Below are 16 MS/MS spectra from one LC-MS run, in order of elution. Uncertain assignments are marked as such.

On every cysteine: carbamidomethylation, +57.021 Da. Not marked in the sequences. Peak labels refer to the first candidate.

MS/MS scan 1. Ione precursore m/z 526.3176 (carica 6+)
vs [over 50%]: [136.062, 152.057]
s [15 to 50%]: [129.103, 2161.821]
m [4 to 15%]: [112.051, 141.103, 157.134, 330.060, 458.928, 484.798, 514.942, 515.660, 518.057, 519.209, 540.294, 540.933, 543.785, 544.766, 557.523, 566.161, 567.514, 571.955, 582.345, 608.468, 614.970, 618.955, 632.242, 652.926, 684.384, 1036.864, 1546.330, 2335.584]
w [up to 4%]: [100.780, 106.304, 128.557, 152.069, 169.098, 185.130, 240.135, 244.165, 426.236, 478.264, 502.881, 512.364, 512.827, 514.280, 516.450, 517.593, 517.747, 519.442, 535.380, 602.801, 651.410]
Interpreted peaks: -
Putative peptide: unassigned

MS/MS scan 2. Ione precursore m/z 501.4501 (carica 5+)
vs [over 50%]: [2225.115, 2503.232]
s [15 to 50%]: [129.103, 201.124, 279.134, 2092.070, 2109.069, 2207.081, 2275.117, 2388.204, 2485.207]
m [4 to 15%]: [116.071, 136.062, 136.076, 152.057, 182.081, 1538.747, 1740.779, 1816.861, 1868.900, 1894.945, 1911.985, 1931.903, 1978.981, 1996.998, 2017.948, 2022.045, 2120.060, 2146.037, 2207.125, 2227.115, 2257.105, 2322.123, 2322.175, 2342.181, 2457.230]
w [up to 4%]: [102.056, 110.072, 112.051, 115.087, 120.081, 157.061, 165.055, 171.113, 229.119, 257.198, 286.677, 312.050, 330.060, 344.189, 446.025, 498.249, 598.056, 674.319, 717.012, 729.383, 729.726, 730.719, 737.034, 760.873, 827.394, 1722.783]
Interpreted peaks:
| m/z | ion |
|---|---|
| 182.081 | y1 |
| 279.134 | y2 |
| 1816.861 | y15 |
| 1931.903 | y16 |
| 2275.117 | y19 |
| 2388.204 | y20 |
| 229.119 | b2 |
| 286.677 | b5++ |
| 344.189 | b6++ |
| 1894.945 | b16 |
| 2225.115 | b19 |
| 2322.175 | b20 |
| 2257.105 | y19-H2O |
| 2092.070 | b18-H2O |
| 2207.081 | b19-H2O |
| 201.124 | a2 |
| 2503.232 | precursor |
| 257.198 | int(KK) |
| 102.056 | imm(E) |
| 136.076 | imm(Y) |
Putative peptide: DLKKSDGTRTCARLYEKSDPY
Est. probability: 0.90
Error: -1.3 ppm; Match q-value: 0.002; Taxon: Mus musculus

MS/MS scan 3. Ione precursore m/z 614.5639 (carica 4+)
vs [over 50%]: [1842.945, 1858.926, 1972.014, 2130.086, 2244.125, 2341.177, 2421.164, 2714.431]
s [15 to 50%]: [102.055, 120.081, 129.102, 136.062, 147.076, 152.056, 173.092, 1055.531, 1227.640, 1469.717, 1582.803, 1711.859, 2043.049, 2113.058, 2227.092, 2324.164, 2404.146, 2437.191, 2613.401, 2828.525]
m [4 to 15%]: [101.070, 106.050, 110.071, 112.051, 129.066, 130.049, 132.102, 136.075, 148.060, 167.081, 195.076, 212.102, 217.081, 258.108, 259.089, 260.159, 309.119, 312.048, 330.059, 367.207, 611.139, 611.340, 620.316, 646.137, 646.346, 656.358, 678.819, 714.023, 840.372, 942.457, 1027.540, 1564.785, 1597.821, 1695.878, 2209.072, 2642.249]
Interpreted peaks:
| m/z | ion |
|---|---|
| 148.060 | y1 |
| 1597.821 | y13 |
| 1711.859 | y15 |
| 1858.926 | y16 |
| 620.316 | y16+++ |
| 1972.014 | y17 |
| 2043.049 | y18 |
| 2130.086 | y19 |
| 2244.125 | y20 |
| 2341.177 | y21 |
| 212.102 | b2 |
| 130.049 | y1-H2O |
| 258.108 | y2-H2O |
| 259.089 | y2-NH3 |
| 2113.058 | y19-NH3 |
| 2227.092 | y20-NH3 |
| 2324.164 | y21-NH3 |
| 195.076 | b2-NH3 |
| 309.119 | b3-NH3 |
| 129.066 | int(GA) |
| 101.070 | imm(Q) |
| 102.055 | imm(E) |
| 120.081 | imm(F) |
Putative peptide: NPNSAIFGGARPREEVVQKEQE
Est. probability: 0.90
Error: +0.5 ppm; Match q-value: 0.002

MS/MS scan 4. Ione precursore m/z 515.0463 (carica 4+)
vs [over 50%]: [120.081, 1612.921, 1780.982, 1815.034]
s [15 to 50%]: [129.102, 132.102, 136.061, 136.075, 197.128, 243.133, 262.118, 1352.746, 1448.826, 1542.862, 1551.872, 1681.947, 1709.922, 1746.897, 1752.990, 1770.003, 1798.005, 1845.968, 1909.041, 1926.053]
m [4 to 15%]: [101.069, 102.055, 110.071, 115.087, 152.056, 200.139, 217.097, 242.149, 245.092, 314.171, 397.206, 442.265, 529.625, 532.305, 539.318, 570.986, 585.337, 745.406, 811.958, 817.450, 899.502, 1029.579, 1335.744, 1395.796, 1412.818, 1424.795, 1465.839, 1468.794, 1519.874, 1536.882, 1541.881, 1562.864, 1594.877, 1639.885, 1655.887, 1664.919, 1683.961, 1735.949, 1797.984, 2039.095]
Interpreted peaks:
| m/z | ion |
|---|---|
| 132.102 | y1 |
| 262.118 | b2 |
| 817.450 | b7 |
| 1541.881 | b14 |
| 1612.921 | b15 |
| 1798.005 | b17 |
| 899.502 | b17++ |
| 1926.053 | b18 |
| 242.149 | y2-H2O |
| 243.133 | y2-NH3 |
| 314.171 | y3-NH3 |
| 245.092 | b2-NH3 |
| 1709.922 | b16-NH3 |
| 1780.982 | b17-NH3 |
| 1909.041 | b18-NH3 |
| 1770.003 | a17 |
| 120.081 | imm(F) |
Putative peptide: FNIDKAKNLRAKAAANAQL
Est. probability: 0.90
Error: +0.9 ppm; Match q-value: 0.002; Taxon: Mus musculus

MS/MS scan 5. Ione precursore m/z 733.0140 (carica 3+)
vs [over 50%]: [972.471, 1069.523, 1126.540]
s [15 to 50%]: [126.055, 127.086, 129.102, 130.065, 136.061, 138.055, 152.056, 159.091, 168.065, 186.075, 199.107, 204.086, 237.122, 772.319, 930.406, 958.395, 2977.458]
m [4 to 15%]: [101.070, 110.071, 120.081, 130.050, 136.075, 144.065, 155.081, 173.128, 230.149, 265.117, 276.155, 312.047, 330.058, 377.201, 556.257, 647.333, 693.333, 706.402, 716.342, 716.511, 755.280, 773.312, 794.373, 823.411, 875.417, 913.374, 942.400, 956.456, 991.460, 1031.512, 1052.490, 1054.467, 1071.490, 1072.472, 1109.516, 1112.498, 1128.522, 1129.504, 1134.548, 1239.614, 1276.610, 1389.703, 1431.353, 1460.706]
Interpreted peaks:
| m/z | ion |
|---|---|
| 276.155 | y2 |
| 377.201 | y3 |
| 647.333 | y6 |
| 875.417 | y8 |
| 972.471 | y9 |
| 1069.523 | y10 |
| 1126.540 | y11 |
| 1239.614 | y12 |
| 772.319 | b7 |
| 958.395 | b8 |
| 1071.490 | b9 |
| 130.050 | y1-H2O |
| 1052.490 | y10-NH3 |
| 1109.516 | y11-NH3 |
| 1054.467 | b9-NH3 |
| 930.406 | a8 |
| 127.086 | int(GP-CO) |
| 155.081 | int(GP) |
| 230.149 | int(TK) |
| 101.070 | imm(Q) |
| 159.091 | imm(W) |
Putative peptide: NGKDQNDWIGPPNNNGVTKE
Est. probability: 0.90
Error: +0.3 ppm; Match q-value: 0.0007

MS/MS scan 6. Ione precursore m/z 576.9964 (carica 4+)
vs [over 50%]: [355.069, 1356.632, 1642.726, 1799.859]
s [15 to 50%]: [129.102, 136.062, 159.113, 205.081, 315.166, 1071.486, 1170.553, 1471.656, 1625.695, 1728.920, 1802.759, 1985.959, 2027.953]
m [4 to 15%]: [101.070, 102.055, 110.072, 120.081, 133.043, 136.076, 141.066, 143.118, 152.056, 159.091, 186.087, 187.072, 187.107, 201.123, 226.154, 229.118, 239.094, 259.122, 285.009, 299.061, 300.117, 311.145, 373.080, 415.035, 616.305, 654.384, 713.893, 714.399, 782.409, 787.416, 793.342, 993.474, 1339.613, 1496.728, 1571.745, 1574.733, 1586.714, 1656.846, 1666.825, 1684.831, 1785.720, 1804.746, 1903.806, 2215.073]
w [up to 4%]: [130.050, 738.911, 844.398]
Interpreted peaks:
| m/z | ion |
|---|---|
| 782.409 | y5 |
| 1071.486 | y7 |
| 1170.553 | y8 |
| 1356.632 | y9 |
| 1471.656 | y10 |
| 1642.726 | y12 |
| 1802.759 | y13 |
| 1903.806 | y14 |
| 186.087 | b2 |
| 130.050 | y1-NH3 |
| 1339.613 | y9-NH3 |
| 1625.695 | y12-NH3 |
| 1785.720 | y13-NH3 |
| 101.070 | imm(Q) |
| 102.055 | imm(E) |
| 110.072 | imm(H) |
| 133.043 | imm(C(cam)) |
| 159.091 | imm(W) |
Putative peptide: NADTTCGNDWVCEHRWRQ
Est. probability: 0.99
Error: +0.7 ppm; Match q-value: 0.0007

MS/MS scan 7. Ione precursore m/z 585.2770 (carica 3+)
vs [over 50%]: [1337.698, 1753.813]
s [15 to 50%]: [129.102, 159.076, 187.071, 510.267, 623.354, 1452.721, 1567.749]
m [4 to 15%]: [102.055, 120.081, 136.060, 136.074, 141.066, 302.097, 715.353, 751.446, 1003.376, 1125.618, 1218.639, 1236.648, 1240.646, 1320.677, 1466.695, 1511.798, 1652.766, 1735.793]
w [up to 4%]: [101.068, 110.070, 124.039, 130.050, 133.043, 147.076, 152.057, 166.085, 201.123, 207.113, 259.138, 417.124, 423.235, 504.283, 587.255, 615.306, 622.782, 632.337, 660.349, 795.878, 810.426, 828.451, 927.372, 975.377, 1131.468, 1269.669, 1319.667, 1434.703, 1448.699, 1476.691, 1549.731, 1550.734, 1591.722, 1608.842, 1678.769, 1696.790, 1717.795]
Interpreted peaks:
| m/z | ion |
|---|---|
| 423.235 | y3 |
| 510.267 | y4 |
| 623.354 | y5 |
| 751.446 | y6 |
| 1125.618 | y9 |
| 1240.646 | y10 |
| 1337.698 | y11 |
| 1452.721 | y12 |
| 1567.749 | y13 |
| 1696.790 | y14 |
| 187.071 | b2 |
| 302.097 | b3 |
| 417.124 | b4 |
| 1003.376 | b9 |
| 1131.468 | b10 |
| 622.782 | b11++ |
| 102.055 | y1-H2O |
| 259.138 | y2-NH3 |
| 1320.677 | y11-NH3 |
| 660.349 | y11-H2O++ |
| 1434.703 | y12-H2O |
| 1549.731 | y13-H2O |
| 1550.734 | y13-NH3 |
| 1678.769 | y14-H2O |
| 159.076 | a2 |
| 975.377 | a9 |
| 1753.813 | precursor |
| 201.123 | int(LS) |
| 715.353 | int(PDRSMK) |
| 120.081 | imm(F) |
Putative peptide: GEDDPDRSMKLSFRT
Est. probability: 0.99
Error: -0.5 ppm; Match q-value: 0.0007; Taxon: Mus musculus

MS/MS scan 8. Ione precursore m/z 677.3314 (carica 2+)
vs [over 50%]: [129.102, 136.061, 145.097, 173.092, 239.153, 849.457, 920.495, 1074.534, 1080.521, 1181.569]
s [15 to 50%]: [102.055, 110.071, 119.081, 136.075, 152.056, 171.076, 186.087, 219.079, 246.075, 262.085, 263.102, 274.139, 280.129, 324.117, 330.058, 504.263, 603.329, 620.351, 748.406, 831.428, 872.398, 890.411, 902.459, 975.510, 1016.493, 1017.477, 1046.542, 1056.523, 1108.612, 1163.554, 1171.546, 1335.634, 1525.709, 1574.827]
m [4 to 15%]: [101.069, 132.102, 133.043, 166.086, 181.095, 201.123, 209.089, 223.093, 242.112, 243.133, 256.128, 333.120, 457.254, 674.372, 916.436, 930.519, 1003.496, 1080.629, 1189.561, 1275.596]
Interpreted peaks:
| m/z | ion |
|---|---|
| 166.086 | y1 |
| 280.129 | y2 |
| 620.351 | y5 |
| 748.406 | y6 |
| 849.457 | y7 |
| 920.495 | y8 |
| 1080.521 | y9 |
| 1181.569 | y10 |
| 173.092 | b2 |
| 274.139 | b3 |
| 890.411 | b8 |
| 1003.496 | b9 |
| 1074.534 | b10 |
| 263.102 | y2-NH3 |
| 603.329 | y5-NH3 |
| 1163.554 | y10-H2O |
| 256.128 | b3-H2O |
| 872.398 | b8-H2O |
| 1056.523 | b10-H2O |
| 1171.546 | b11-NH3 |
| 145.097 | a2 |
| 1046.542 | a10 |
| 186.087 | int(AN) |
| 262.085 | int(TC) |
| 333.120 | int(ATC) |
| 457.254 | int(ATQR) |
| 133.043 | imm(C(cam)) |
Putative peptide: TATCATQRLANF
Est. probability: 0.99
Error: -1.8 ppm; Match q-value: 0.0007; Taxon: Mus musculus

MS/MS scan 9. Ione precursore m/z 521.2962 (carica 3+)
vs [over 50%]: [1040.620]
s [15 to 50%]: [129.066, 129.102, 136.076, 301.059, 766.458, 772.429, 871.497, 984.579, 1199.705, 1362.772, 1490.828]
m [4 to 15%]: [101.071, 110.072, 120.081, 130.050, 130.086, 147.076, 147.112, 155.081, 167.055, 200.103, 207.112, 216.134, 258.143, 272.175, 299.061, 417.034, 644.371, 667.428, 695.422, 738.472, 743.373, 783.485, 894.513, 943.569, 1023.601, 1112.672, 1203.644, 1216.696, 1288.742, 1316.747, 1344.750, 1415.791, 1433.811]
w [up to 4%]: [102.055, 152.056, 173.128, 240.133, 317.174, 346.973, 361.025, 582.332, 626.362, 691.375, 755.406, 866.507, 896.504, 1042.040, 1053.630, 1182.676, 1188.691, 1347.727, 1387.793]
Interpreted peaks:
| m/z | ion |
|---|---|
| 147.076 | y1 |
| 644.371 | y5 |
| 772.429 | y6 |
| 871.497 | y7 |
| 984.579 | y8 |
| 1112.672 | y9 |
| 1199.705 | y10 |
| 1362.772 | y11 |
| 1433.811 | y12 |
| 1490.828 | y13 |
| 129.066 | b2 |
| 200.103 | b3 |
| 691.375 | b7 |
| 1203.644 | b11 |
| 1415.791 | b13 |
| 130.050 | y1-NH3 |
| 626.362 | y5-H2O |
| 755.406 | y6-NH3 |
| 1182.676 | y10-NH3 |
| 1344.750 | y11-H2O |
| 101.071 | a2 |
| 1387.793 | a13 |
| 102.055 | imm(E) |
| 136.076 | imm(Y) |
Putative peptide: AGAYSKLVQERLVQ
Est. probability: 0.99
Error: +2.8 ppm; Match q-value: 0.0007; Taxon: Mus musculus

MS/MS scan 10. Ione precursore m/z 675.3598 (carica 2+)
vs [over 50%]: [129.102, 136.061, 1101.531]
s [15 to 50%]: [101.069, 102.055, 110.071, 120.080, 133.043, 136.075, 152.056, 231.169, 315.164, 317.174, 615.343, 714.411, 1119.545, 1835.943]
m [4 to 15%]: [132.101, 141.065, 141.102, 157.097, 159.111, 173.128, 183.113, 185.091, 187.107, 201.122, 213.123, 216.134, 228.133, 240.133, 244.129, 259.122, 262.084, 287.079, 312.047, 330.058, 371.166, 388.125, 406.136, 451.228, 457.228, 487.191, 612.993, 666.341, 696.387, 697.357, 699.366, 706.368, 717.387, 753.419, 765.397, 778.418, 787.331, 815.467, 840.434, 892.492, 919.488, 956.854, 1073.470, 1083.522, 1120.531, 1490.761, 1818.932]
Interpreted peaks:
| m/z | ion |
|---|---|
| 132.101 | y1 |
| 231.169 | y2 |
| 216.134 | b2 |
| 615.343 | b7 |
| 714.411 | b8 |
| 1119.545 | b12 |
| 1101.531 | b12-H2O |
| 244.129 | int(GSV) |
| 406.136 | int(TCGS) |
| 133.043 | imm(C(cam)) |
Putative peptide: SKASAGLVTCGSVL
Est. probability: 0.90
Error: +2.2 ppm; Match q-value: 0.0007; Taxon: Mus musculus

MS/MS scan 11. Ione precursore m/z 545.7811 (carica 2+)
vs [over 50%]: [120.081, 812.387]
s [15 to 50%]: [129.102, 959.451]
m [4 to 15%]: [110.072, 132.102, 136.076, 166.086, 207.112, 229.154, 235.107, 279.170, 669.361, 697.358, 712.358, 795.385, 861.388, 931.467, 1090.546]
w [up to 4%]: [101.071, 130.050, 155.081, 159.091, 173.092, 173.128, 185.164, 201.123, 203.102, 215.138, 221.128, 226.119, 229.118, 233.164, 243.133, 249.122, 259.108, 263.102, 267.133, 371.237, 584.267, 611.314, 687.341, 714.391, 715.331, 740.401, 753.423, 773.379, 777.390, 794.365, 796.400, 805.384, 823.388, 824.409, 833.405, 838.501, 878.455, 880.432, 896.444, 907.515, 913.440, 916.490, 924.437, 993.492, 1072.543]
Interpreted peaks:
| m/z | ion |
|---|---|
| 132.102 | y1 |
| 279.170 | y2 |
| 993.492 | y8 |
| 249.122 | b4++ |
| 584.267 | b5 |
| 697.358 | b6 |
| 812.387 | b7 |
| 959.451 | b8 |
| 794.365 | b7-H2O |
| 669.361 | a6 |
| 1090.546 | precursor |
| 173.128 | int(SL-CO) |
| 201.123 | int(SL) |
| 229.118 | int(LD) |
| 235.107 | int(DF-CO) |
| 263.102 | int(DF) |
| 120.081 | imm(F) |
Putative peptide: PNRESLDFL
Est. probability: 0.95
Error: +2.0 ppm; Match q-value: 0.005; Taxon: Mus musculus

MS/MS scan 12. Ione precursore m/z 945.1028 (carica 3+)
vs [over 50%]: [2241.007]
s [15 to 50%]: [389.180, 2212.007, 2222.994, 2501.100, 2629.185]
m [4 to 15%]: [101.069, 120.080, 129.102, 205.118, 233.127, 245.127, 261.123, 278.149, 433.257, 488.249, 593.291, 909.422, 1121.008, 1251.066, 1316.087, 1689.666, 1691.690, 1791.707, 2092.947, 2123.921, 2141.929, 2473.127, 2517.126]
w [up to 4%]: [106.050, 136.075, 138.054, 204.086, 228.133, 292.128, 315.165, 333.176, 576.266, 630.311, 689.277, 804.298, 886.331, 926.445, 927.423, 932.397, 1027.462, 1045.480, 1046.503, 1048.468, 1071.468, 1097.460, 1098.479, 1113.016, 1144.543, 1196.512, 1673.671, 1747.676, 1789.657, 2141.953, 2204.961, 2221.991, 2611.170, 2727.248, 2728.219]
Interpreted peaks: -
Putative peptide: no confident match

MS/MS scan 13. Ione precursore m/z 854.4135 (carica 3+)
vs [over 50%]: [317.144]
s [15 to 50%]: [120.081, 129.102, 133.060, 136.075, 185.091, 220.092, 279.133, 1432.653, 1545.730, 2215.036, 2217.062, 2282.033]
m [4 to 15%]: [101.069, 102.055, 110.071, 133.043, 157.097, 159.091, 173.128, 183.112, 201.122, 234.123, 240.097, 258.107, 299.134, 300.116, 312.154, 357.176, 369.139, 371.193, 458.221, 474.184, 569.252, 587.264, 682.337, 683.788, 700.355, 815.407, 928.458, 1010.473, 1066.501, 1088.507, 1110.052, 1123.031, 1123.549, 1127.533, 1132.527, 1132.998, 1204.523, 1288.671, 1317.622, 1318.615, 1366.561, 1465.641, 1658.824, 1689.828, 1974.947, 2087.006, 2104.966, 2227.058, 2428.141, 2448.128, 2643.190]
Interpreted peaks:
| m/z | ion |
|---|---|
| 133.060 | y1 |
| 220.092 | y2 |
| 317.144 | y3 |
| 1974.947 | y18 |
| 2448.128 | y22 |
| 201.122 | b2 |
| 458.221 | b4 |
| 587.264 | b5 |
| 700.355 | b6 |
| 928.458 | b8 |
| 1066.501 | b19++ |
| 1123.031 | b20++ |
| 299.134 | y3-H2O |
| 300.116 | y3-NH3 |
| 2215.036 | y20-NH3 |
| 183.112 | b2-H2O |
| 312.154 | b3-H2O |
| 569.252 | b5-H2O |
| 682.337 | b6-H2O |
| 2227.058 | b20-H2O |
| 173.128 | a2 |
| 157.097 | int(PS-CO) |
| 185.091 | int(PS) |
| 240.097 | int(EQ-H2O) |
| 258.107 | int(EQ) |
| 371.193 | int(QEL) |
| 474.184 | int(SEQE) |
| 101.069 | imm(Q) |
| 102.055 | imm(E) |
| 133.043 | imm(C(cam)) |
Putative peptide: LSEQELLDCDKVDKACLGGLPSN
Est. probability: 0.99
Error: +1.5 ppm; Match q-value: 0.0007; Taxon: Mus musculus

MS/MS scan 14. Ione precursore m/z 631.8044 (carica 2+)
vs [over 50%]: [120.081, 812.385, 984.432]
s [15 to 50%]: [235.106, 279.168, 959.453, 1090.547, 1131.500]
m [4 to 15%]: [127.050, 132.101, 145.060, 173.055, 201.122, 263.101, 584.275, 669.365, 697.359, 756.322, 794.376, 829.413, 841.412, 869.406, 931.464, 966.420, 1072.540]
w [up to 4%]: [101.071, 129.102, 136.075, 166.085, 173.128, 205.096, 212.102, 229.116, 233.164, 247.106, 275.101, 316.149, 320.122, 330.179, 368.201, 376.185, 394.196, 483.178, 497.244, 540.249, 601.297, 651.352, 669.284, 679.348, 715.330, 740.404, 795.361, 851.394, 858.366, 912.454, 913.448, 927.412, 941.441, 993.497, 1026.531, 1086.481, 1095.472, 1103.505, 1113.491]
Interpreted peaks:
| m/z | ion |
|---|---|
| 132.101 | y1 |
| 279.168 | y2 |
| 394.196 | y3 |
| 993.497 | y8 |
| 1090.547 | y9 |
| 173.055 | b2 |
| 540.249 | b5 |
| 669.284 | b6 |
| 756.322 | b7 |
| 869.406 | b8 |
| 984.432 | b9 |
| 1131.500 | b10 |
| 376.185 | y3-H2O |
| 1072.540 | y9-H2O |
| 851.394 | b8-H2O |
| 966.420 | b9-H2O |
| 1113.491 | b10-H2O |
| 145.060 | a2 |
| 841.412 | a8 |
| 1103.505 | a10 |
| 173.128 | int(SL-CO) |
| 201.122 | int(SL) |
| 212.102 | int(PN) |
| 229.116 | int(LD) |
| 235.106 | int(DF-CO) |
| 263.101 | int(DF) |
| 316.149 | int(SLD) |
| 368.201 | int(PNR) |
| 497.244 | int(PNRE) |
| 584.275 | int(PNRES) |
| 697.359 | int(PNRESL) |
| 120.081 | imm(F) |
Putative peptide: GDPNRESLDFL
Est. probability: 0.99
Error: +0.3 ppm; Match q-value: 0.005; Taxon: Mus musculus

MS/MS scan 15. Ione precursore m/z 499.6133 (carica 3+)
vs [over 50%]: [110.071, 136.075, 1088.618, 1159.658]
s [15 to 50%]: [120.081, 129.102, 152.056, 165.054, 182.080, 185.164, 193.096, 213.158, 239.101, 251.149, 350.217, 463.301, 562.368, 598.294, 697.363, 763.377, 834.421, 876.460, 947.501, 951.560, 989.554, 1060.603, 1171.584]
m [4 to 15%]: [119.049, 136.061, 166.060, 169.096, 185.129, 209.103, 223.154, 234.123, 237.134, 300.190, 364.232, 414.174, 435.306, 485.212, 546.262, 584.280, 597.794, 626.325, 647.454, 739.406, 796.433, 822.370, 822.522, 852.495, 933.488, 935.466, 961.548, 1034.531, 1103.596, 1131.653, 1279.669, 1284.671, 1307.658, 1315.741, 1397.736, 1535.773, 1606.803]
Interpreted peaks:
| m/z | ion |
|---|---|
| 182.080 | y1 |
| 239.101 | y2 |
| 546.262 | y5 |
| 822.370 | y7 |
| 935.466 | y8 |
| 1034.531 | y9 |
| 1171.584 | y10 |
| 1284.671 | y11 |
| 1397.736 | y12 |
| 213.158 | b2 |
| 463.301 | b4 |
| 562.368 | b5 |
| 822.522 | b7 |
| 951.560 | b8 |
| 1088.618 | b9 |
| 1159.658 | b10 |
| 1315.741 | b12 |
| 185.164 | a2 |
| 435.306 | a4 |
| 209.103 | int(HA) |
| 223.154 | int(LH-CO) |
| 237.134 | int(HV) |
| 251.149 | int(LH) |
| 350.217 | int(LHV) |
| 364.232 | int(LLH) |
| 414.174 | int(FEH) |
| 485.212 | int(FEHA) |
| 110.071 | imm(H) |
| 120.081 | imm(F) |
| 136.075 | imm(Y) |
Putative peptide: VLLHVLFEHAVGY
Est. probability: 0.99
Error: -0.4 ppm; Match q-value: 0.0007; Taxon: Mus musculus

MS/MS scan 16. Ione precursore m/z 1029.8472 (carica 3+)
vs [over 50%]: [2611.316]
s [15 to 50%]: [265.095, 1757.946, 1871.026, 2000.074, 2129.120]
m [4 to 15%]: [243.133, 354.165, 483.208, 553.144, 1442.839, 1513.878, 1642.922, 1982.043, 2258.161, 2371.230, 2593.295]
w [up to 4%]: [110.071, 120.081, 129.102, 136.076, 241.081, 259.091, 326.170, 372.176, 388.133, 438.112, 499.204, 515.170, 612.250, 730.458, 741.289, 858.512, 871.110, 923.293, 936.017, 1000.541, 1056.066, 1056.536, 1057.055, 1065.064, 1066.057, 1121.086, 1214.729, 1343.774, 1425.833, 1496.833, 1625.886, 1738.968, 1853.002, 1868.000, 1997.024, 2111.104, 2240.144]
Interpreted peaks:
| m/z | ion |
|---|---|
| 2129.120 | y17 |
| 1065.064 | y17++ |
| 2258.161 | y18 |
| 1056.536 | b16++ |
| 2111.104 | y17-H2O |
| 1056.066 | y17-H2O++ |
| 120.081 | imm(F) |
| 136.076 | imm(Y) |
Putative peptide: KYFEDFEKRIPREEMLQM(ox)QDIVLN
Est. probability: 0.50
Other contenders: KYFEDFEKRIPREEM(ox)LQMQDIVLN, probability 0.05; other, probability 0.45
Positional isomers that this scan does not fully resolve.

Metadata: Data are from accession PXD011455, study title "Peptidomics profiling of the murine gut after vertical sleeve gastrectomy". The sample under study is from Mus musculus. Experimental condition: extract: 80% acetonitrile supernatant, HLB solid phase extraction, reduced and alkylated peptides. Proteolytic digestion was not part of the sample preparation. Instrument | Q Exactive.